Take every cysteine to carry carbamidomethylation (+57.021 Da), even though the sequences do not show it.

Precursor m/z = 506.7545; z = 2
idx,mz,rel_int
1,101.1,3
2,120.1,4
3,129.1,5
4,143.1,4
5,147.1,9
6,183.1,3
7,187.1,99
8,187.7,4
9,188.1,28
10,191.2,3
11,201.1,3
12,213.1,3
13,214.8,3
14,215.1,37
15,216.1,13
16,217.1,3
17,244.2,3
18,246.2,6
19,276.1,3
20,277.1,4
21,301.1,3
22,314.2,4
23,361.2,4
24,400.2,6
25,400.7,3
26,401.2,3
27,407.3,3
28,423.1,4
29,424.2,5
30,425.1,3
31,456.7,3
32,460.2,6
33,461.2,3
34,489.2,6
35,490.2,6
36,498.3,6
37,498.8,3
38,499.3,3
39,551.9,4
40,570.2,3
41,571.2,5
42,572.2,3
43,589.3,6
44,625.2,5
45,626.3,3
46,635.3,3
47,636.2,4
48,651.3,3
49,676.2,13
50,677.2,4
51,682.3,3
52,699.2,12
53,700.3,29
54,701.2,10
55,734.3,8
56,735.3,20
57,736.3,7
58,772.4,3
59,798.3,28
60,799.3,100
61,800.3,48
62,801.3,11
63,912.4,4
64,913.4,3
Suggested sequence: TLVEM[+15.9949]FEK
Confidence: 0.99
Other candidates: none
Modified residues: oxidation on M5
Theoretical neutral mass: 1011.4947 Da
Error: -0.2 ppm
Bonds covered: 6 of 7
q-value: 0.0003
Protein: Steroid 17-alpha-hydroxylase/17,20 lyase (Cyp17a1, P27786)
Neutral mass: 1011.494 Da
Order taken from the database: T1-L2
Fragment ions: 120.1 [immonium F], 129.1 [y1-H2O], 147.1 [y1], 187.1 [a2], 215.1 [b2], 276.1 [y2], 314.2 [b3], 423.1 [y3], 570.2 [y4], 682.3 [y5-NH3], 699.2 [y5], 798.3 [y6]

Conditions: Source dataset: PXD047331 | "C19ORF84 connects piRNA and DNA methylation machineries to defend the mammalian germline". Material from Mus musculus was analysed. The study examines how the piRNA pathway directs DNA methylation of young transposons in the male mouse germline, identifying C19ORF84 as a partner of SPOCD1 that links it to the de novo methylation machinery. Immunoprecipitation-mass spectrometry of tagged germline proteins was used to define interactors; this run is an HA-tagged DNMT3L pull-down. HA immunoprecipitation, on-bead/in-solution tryptic digestion, StageTip cleanup; 50 cm EASY-Spray C18, 190 min gradient on Ultimate 3000 coupled to Orbitrap Fusion Lumos, HCD with ion trap MS2. Digestion enzyme: trypsin. Instrument: Orbitrap Fusion Lumos (fragmentation by HCD). The fragment scans are low resolution (about ±0.5 m/z).